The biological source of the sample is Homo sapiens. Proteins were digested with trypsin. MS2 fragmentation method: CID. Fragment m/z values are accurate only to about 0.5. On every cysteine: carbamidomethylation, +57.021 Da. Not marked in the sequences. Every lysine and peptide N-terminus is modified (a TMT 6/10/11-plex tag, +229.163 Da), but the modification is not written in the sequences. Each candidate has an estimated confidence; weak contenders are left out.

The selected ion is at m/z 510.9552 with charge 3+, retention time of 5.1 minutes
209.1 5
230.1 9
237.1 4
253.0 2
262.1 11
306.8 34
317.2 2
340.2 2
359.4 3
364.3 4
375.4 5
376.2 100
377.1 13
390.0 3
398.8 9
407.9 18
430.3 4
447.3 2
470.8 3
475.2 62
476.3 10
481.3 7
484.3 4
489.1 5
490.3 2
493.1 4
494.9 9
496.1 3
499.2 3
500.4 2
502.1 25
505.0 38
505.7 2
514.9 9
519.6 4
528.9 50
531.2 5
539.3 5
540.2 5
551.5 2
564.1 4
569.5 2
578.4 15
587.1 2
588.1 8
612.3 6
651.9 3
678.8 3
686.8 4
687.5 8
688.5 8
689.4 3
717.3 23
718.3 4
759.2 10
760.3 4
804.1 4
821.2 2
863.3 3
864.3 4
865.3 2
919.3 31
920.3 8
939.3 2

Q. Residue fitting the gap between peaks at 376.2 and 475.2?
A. Difference 99.0, in line with valine (V) (residue mass 99.1).

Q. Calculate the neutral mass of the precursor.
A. With 1.00728 as the proton mass, (m/z − 1.00728) × 3 = 1529.844 Da.

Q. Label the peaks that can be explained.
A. [(376.2, "y1+"), (475.2, "y2+"), (612.3, "y3+"), (306.8, "y3++"), (407.9, "y5++"), (317.2, "b1+"), (430.3, "b2+"), (531.2, "b3+"), (717.3, "b5+"), (919.3, "b7+"), (528.9, "b8++"), (578.4, "b9++"), (398.8, "y5-H2O++"), (505.0, "prec-H2O+++"), (377.1, "y1+ M+1"), (476.3, "y2+ M+1"), (718.3, "b5+ M+1"), (920.3, "b7+ M+1")]

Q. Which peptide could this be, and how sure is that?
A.
* SLTGESDHVK (high, 99%)

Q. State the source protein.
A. Plasma membrane calcium-transporting ATPase 4 (ATP2B4, P23634), residues 238 to 247; number of other genes with the same peptide: 1.